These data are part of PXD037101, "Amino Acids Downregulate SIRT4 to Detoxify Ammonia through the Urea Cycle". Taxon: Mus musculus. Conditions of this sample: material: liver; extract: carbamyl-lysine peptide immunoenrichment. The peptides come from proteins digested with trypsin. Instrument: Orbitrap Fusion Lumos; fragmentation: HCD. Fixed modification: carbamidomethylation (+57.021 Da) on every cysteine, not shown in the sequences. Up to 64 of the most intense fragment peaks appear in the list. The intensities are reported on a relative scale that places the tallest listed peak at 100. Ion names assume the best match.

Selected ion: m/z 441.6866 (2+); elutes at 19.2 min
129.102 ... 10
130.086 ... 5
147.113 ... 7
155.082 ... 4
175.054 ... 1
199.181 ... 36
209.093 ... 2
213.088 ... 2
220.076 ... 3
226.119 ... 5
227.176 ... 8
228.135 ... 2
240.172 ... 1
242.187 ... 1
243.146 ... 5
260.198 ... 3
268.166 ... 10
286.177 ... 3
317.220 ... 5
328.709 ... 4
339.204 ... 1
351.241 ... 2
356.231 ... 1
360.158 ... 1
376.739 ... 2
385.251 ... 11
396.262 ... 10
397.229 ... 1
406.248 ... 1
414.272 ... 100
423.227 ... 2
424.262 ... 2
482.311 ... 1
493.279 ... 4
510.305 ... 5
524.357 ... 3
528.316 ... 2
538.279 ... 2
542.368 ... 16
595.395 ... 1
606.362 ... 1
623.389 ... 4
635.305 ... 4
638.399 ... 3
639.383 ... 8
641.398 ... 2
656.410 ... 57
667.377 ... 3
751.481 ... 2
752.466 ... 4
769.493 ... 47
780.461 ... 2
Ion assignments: no ion series assigned
Likeliest peptide: no confident match
Precursor neutral mass: 881.359 Da